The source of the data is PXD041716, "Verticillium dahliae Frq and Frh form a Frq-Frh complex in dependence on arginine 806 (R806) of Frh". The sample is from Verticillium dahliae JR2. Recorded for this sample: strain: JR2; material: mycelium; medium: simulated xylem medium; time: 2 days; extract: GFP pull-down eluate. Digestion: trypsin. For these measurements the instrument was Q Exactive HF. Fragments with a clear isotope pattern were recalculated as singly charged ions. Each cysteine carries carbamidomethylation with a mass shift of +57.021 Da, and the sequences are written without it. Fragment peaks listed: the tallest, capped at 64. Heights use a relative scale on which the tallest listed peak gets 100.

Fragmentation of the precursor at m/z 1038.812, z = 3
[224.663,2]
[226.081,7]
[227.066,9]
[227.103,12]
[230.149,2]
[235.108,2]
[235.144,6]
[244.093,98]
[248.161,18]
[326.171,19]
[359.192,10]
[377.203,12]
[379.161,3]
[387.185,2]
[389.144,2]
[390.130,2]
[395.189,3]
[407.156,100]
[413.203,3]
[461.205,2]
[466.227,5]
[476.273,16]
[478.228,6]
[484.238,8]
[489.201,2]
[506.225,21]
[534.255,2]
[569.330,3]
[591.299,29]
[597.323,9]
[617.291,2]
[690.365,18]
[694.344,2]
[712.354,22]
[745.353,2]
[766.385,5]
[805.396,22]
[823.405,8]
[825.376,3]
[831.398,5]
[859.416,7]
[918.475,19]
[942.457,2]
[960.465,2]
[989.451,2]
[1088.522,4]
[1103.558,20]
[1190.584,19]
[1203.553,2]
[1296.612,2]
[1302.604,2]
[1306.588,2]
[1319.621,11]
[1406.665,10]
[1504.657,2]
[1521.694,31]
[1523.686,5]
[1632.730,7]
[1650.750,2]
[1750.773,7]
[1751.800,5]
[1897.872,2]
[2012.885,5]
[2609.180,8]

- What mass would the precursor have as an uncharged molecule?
  That works out to 3113.414 Da: (m/z − 1.00728) × 3.

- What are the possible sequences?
  DQYVPEVSALDFTQN[Deamidated]SESGQLDVDVETK [98%]

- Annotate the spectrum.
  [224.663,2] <?>
[226.081,7] <b2-H2O>
[227.066,9] <b2-NH3>
[227.103,12] <PE internal>
[230.149,2] <y2-H2O>
[235.108,2] <?>
[235.144,6] <?>
[244.093,98] <b2>
[248.161,18] <y2>
[326.171,19] <VPE internal>
[359.192,10] <y3-H2O>
[377.203,12] <y3>
[379.161,3] <a3>
[387.185,2] <EVSA internal>
[389.144,2] <b3-H2O>
[390.130,2] <b3-NH3>
[395.189,3] <?>
[407.156,100] <b3>
[413.203,3] <PEVS internal>
[461.205,2] <?>
[466.227,5] <?>
[476.273,16] <y4>
[478.228,6] <a4>
[484.238,8] <PEVSA internal>
[489.201,2] <b4-NH3>
[506.225,21] <b4>
[534.255,2] <?>
[569.330,3] <?>
[591.299,29] <y5>
[597.323,9] <PEVSAL internal>
[617.291,2] <?>
[690.365,18] <y6>
[694.344,2] <?>
[712.354,22] <?>
[745.353,2] <?>
[766.385,5] <?>
[805.396,22] <y7>
[823.405,8] <?>
[825.376,3] <y15++>
[831.398,5] <b7>
[859.416,7] <?>
[918.475,19] <y8>
[942.457,2] <?>
[960.465,2] <?>
[989.451,2] <b9>
[1088.522,4] <?>
[1103.558,20] <y10>
[1190.584,19] <y11>
[1203.553,2] <?>
[1296.612,2] <y24-NH3++>
[1302.604,2] <y12-NH3>
[1306.588,2] <?>
[1319.621,11] <y12>
[1406.665,10] <y13>
[1504.657,2] <y14-NH3>
[1521.694,31] <y14>
[1523.686,5] <?>
[1632.730,7] <y15-NH3>
[1650.750,2] <?>
[1750.773,7] <y16>
[1751.800,5] <?>
[1897.872,2] <y17>
[2012.885,5] <y18>
[2609.180,8] <y24>

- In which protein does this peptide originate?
  40S ribosomal protein S17 (BJF96_g8573, A0A2J8BTM0), residues 82 to 109.

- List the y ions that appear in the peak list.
  y2, y3, y4, y5, y6, y7, y8, y10, y11, y12, y13, y14, y15, y16, y17, y18 and y24.

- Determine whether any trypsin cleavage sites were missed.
  Zero missed sites.